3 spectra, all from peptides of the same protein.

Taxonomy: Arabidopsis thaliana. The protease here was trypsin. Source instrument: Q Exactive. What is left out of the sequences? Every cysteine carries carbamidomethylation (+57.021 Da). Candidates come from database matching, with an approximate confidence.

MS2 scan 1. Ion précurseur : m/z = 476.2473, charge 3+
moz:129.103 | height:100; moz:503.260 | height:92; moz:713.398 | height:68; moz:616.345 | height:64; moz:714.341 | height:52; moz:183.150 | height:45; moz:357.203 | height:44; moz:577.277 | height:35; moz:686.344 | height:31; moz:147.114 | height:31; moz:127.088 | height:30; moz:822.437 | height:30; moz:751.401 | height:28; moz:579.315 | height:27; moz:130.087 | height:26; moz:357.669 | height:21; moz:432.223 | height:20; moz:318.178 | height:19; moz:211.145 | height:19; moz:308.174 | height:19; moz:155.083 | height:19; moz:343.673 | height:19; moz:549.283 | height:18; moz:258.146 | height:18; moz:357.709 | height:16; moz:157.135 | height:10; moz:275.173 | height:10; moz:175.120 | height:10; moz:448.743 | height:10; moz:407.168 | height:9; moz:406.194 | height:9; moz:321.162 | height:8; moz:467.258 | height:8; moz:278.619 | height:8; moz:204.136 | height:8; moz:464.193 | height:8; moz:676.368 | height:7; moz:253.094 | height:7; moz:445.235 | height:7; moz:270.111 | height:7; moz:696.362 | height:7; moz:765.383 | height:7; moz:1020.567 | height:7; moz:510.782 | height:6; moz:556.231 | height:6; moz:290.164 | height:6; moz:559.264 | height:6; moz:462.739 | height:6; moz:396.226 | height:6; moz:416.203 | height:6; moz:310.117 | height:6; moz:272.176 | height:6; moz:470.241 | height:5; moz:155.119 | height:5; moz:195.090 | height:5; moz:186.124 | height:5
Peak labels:
127.088: a2+
129.103: y1-H2O+
130.087: y1-NH3+
147.114: y1+
155.083: b2+
183.150: internal PL-CO
186.124: y2-H2O+
195.090: internal HG
204.136: y2+
211.145: internal PL
253.094: internal DH
270.111: b3+
308.174: internal HGI
310.117: internal DHG
318.178: y4+
357.203: y8++
357.669: b7++
396.226: internal PLAN
406.194: b8++
407.168: b4+
432.223: y5+
445.235: internal HGIH
462.739: b9++
464.193: b5+
470.241: parent-H2O+++
503.260: y6+
510.782: y11++
549.283: a6+
559.264: b6-H2O+
577.277: b6+
579.315: y12++
616.345: y7+
686.344: a7+
696.362: y8-NH3+
713.398: y8+
714.341: b7+
1020.567: y11+
Rank 1: GPDHGIHPLANGGGK
Probability: 0.99

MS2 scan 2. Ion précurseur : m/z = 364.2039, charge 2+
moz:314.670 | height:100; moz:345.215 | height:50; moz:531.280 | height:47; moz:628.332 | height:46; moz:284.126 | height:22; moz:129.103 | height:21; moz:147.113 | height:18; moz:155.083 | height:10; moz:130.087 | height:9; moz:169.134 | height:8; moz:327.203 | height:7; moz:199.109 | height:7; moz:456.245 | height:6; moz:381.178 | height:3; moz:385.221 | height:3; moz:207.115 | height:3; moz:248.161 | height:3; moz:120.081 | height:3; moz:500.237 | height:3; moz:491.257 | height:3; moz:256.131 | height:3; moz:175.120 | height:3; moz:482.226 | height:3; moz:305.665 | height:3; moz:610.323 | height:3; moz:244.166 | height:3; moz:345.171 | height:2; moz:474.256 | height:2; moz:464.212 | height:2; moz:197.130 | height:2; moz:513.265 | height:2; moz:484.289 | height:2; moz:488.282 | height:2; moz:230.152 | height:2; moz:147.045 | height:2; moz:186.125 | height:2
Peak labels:
129.103: y1-H2O+
130.087: y1-NH3+
147.113: y1+
155.083: internal PG
169.134: a2+
197.130: b2+
199.109: internal PT
230.152: y2-H2O+
248.161: y2+
284.126: internal PGE
305.665: y6-H2O++
314.670: y6++
327.203: y3-H2O+
345.215: y3+
381.178: internal PGEP
456.245: y4-H2O+
474.256: y4+
482.226: internal PGEPT
513.265: y5-H2O+
531.280: y5+
610.323: y6-H2O+
628.332: y6+
Rank 1: VPGEPTK
Probability: 0.99

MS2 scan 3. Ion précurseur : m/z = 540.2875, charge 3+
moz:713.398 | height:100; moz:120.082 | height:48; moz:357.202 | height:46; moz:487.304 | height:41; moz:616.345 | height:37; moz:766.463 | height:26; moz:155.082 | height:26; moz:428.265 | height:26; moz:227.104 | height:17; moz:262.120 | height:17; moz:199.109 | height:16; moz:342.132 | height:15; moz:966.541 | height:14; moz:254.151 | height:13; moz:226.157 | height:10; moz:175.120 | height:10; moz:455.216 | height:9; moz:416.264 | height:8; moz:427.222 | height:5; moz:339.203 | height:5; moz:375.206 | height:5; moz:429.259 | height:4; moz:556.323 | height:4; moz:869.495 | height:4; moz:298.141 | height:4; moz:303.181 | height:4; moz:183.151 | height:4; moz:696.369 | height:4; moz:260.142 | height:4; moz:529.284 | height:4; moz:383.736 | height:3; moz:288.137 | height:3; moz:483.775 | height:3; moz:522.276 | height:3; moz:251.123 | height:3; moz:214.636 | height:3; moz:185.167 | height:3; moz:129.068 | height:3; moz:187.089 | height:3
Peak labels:
120.082: imm. F
155.082: internal PG
175.120: y1+
199.109: internal PE-CO
227.104: internal PE
254.151: internal PGV
262.120: b3+
298.141: internal PEA
303.181: y2+
357.202: y6++
375.206: b4+
416.264: y3+
483.775: y9++
487.304: y4+
522.276: b5+
616.345: y5+
696.369: y6-NH3+
713.398: y6+
869.495: y8+
966.541: y9+
Rank 1: GGFLFMPGVPEAIQR
Probability: 0.99

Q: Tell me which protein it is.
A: Oil body-associated protein 1A (OBAP1A, Q9ZVY7).

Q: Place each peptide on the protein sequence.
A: VPGEPTK (15-21), GGFLFMPGVPEAIQR (121-135), GPDHGIHPLANGGGK (205-219).

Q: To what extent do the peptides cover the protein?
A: They account for 37 of the protein's 241 residues (15%).